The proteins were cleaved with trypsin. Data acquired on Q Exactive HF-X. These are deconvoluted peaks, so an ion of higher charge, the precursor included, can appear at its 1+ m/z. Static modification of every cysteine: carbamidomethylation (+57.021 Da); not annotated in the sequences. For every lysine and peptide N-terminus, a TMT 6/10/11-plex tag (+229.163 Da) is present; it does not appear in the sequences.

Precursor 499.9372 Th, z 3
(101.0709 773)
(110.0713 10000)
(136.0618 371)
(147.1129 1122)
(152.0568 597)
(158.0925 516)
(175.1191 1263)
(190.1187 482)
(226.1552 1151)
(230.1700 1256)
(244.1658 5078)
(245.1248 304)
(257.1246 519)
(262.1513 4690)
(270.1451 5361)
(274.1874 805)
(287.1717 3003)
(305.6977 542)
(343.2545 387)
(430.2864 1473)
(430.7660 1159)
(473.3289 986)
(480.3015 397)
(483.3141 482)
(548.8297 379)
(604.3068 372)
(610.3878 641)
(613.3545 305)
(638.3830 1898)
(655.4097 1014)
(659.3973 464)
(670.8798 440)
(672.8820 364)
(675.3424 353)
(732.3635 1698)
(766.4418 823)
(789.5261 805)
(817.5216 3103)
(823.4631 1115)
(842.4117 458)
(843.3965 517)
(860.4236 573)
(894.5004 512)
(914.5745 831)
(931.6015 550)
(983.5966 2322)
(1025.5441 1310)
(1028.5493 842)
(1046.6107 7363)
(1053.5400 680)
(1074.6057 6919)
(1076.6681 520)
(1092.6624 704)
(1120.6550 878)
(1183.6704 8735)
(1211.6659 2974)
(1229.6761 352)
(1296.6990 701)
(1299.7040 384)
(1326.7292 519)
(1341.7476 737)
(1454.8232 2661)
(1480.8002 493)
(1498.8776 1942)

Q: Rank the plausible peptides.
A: ISAHQGAQVDSR
Posterior probability: 0.99
Alternatives: none close

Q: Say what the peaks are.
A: imm. H 110.07, y2 262.15, b4 638.38, y7 732.36, b2 430.29, y1 175.12, tag ion 230.17, b6 823.46, a3 473.33, b5 766.44, imm. Q 101.07, a4 610.39, y8 860.42, internal-QGA 257.12, y8-NH3 843.40, y1-NH3 158.09, b7 894.50, b3-H2O 483.31, y8-H2O 842.41, b1 343.25, y5 604.31, y6 675.34, y2-NH3 245.12

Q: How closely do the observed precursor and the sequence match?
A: theoretical_mz=499.9372; error=0.0 ppm.

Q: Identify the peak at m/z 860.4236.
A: m/z 860.4236: y8, the last 8 residues (QGAQVDSR), charge 1+.

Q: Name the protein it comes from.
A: Tight junction protein ZO-3 (TJP3, O95049), residues 863 to 874.